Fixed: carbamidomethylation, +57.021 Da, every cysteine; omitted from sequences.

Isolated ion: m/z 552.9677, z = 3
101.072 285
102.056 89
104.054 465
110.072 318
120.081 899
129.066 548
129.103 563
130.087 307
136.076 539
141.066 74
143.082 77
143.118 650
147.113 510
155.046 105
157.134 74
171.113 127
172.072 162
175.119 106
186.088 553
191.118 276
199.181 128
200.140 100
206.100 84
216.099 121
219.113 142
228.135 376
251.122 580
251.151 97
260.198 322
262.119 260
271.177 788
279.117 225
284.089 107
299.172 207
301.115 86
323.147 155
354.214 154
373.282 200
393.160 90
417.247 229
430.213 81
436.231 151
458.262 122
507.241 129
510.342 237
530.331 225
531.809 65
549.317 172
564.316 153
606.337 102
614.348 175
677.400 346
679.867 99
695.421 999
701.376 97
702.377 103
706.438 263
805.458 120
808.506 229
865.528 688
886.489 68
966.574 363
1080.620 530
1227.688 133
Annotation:
147.113,y1
260.198,y2
373.282,y3
510.342,y4
695.421,y6
808.506,y7
865.528,y8
966.574,y9
1080.620,y10
1227.688,y11
614.348,y11^2
679.867,y12^2
129.066,b2
186.088,b3
299.172,b4
430.213,b5
129.103,y1-H2O
130.087,y1-NH3
531.809,y10-H2O^2
101.072,a2
271.177,a4
143.118,internal GL-CO
171.113,internal GL
216.099,internal NT
228.135,internal GGL
251.122,internal MF-CO
251.151,internal HI
262.119,internal FN
279.117,internal MF
323.147,internal GQH
393.160,internal MFN
436.231,internal IGQH
104.054,Imm-M
110.072,Imm-H
120.081,Imm-F
Leading candidate: AGGLMFNTGIGQHILK [0.99]
PTMs: none; Chemical formula: C74H121N21O20S; Error: -0.3 ppm; Intensity explained: 74%; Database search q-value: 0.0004; From protein: Dimethyladenosine transferase (Dimt1, Q9D0D4); Position in protein: 25-40

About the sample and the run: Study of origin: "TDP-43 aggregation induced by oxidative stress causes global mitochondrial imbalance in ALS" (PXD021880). Sample: Mus musculus. The protease used was trypsin. Note that the instrument was Q Exactive HF. Multiply charged fragments may be listed at their singly charged m/z, since the data were charge-deconvoluted.